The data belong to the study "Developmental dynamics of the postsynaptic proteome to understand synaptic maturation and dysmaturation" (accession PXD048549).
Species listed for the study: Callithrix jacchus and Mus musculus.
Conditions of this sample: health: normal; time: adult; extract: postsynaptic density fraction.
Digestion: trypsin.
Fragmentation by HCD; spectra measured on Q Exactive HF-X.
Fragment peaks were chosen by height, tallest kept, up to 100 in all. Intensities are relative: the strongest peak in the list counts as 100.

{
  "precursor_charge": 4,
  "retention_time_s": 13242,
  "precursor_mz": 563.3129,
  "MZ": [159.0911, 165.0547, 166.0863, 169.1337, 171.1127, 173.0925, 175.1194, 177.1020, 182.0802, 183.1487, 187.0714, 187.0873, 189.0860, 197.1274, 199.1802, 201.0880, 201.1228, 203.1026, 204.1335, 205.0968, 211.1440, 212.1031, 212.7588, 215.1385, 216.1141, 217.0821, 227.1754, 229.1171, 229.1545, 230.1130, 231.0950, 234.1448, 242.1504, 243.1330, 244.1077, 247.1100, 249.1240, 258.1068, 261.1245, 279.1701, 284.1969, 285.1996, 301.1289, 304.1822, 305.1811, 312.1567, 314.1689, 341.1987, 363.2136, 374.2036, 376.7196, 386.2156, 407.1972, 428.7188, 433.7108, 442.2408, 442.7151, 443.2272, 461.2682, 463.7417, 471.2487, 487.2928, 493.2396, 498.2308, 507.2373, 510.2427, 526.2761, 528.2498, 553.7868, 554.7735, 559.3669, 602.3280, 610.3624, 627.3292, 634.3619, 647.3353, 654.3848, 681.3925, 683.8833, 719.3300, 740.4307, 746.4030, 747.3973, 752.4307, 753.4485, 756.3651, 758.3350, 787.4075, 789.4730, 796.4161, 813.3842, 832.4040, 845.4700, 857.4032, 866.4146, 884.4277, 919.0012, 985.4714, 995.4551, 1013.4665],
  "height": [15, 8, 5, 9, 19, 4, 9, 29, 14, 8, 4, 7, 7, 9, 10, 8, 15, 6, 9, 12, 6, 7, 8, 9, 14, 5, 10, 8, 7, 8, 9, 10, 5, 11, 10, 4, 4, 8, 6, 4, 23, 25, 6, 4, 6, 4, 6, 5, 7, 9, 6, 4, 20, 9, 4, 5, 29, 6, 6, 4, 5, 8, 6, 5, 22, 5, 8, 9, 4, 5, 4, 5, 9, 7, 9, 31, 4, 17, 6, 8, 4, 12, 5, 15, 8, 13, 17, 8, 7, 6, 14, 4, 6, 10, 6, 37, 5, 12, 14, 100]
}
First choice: AVGWGATQLVEAADKVVLHTGK (very likely)
Molecular formula: C101H164N28O30; Calculated mass: 2249.2168 Da; Precursor error: +2.5 ppm; Bond coverage: 10 of 21; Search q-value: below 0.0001; Protein match: Huntingtin-interacting protein 1-related protein (HIP1R, A0A8I3WFP0); Protein positions: 878-899; Measured neutral mass: 2249.222 Da; Order not fixed by the main ion series: A1-V2, G3-W4, G5-Q8, E11-K15, V17-L18, G21-K22
Peak annotations:
159.0911,Imm-W
171.1127,b2
204.1335,y2
305.1811,y3
442.2408,y4
634.3619,y12^2+
654.3848,y6
683.8833,y13^2+
740.4307,y14^2+
753.4485,y7
919.0012,y18^2+